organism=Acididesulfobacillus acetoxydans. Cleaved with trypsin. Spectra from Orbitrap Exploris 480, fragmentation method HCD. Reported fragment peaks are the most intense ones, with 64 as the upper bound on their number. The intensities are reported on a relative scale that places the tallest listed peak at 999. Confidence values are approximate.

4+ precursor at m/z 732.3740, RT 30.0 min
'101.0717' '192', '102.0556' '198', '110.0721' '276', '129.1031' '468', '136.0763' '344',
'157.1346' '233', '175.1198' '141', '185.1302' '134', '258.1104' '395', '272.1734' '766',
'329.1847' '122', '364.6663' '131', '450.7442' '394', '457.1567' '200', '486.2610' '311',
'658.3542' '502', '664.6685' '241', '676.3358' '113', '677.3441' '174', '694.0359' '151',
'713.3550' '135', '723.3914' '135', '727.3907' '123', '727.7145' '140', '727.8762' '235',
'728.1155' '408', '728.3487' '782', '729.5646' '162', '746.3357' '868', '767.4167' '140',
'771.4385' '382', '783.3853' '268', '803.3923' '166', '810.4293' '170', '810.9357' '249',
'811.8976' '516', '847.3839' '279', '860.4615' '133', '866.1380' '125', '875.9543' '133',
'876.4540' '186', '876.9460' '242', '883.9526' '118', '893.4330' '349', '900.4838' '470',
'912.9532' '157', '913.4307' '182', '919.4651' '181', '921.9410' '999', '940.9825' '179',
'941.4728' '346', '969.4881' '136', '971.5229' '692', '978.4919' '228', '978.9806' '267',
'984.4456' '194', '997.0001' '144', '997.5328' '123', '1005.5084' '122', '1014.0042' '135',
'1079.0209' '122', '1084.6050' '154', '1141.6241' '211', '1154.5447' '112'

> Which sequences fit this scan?
SRLDSVIEALGYGPDKAGIHTPEESER
Reliability: firm

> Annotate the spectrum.
921.9410	y17²⁺
746.3357	y6
971.5229	b9
811.8976	y15²⁺
658.3542	b6
900.4838	b8
728.1155	parent-NH3⁴⁺
450.7442	b8²⁺
771.4385	b7
893.4330	y16²⁺
136.0763	immonium Y
486.2610	b9²⁺
847.3839	y7
110.0721	immonium H
783.3853	y14²⁺
727.8762	parent-H2O⁴⁺
157.1346	internal-AL-CO
978.4919	y18²⁺
1141.6241	b11
102.0556	immonium E
984.4456	y8
913.4307	y17-NH3²⁺
677.3441	y12²⁺
803.3923	y15-NH3²⁺
1084.6050	b10
694.0359	b20³⁺
175.1198	y1
727.7145	b21³⁺
969.4881	y18-H2O²⁺
1014.0042	y19²⁺
185.1302	internal-AL
364.6663	y6-H2O²⁺
676.3358	y19³⁺
1154.5447	y10

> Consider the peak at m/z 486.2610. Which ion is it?
m/z 486.2610 corresponds to b9²⁺, i.e. the first 9 residues (SRLDSVIEA), charge 2+.

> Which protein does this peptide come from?
DUF2089 domain-containing protein (DEACI_0704, A0A8S0Y1X3), residues 76 to 102.

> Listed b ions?
b6, b7, b8, b9, b10, b11, b20 and b21.

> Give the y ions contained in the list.
y1, y6, y7, y8, y10, y12, y14, y15, y16, y17, y18 and y19.